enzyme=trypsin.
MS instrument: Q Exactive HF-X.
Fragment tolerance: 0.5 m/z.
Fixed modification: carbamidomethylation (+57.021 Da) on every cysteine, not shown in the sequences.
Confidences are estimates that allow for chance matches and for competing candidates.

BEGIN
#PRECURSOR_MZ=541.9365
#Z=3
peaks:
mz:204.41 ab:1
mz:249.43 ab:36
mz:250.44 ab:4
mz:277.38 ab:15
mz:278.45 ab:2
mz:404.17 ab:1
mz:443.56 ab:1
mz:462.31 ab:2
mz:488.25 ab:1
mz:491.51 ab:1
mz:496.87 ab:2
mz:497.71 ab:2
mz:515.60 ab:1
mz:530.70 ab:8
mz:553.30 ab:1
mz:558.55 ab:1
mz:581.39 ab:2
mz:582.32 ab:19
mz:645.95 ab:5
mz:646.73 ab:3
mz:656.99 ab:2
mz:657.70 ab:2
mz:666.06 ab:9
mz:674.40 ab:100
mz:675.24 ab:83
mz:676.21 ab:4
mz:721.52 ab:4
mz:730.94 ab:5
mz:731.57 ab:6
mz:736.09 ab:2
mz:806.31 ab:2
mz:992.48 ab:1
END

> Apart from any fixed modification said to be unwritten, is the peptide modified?
Nope.

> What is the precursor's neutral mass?
1622.788 Da, calculated as (m/z − 1.00728) × 3.

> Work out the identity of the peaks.
249.43,a2+
277.38,b2+
496.87,y8++
645.95,y11++
674.40,y12++
730.94,y13++
806.31,y6+
992.48,y8+

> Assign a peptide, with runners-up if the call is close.
YIGQGLSVTFDHMR
Confidence: 0.99

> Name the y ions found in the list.
y6, y8, y11, y12 and y13.

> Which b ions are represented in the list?
b2.

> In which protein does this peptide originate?
NAD(P)H-quinone oxidoreductase subunit I (ndhI, Q8KX59, Picosynechococcus sp.), residues 21 to 34; number of other genes with the same peptide: 1.

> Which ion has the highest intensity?
You are looking at y12++ at m/z 674.40, which corresponds to the last 12 residues (GQGLSVTFDHMR), charge 2+.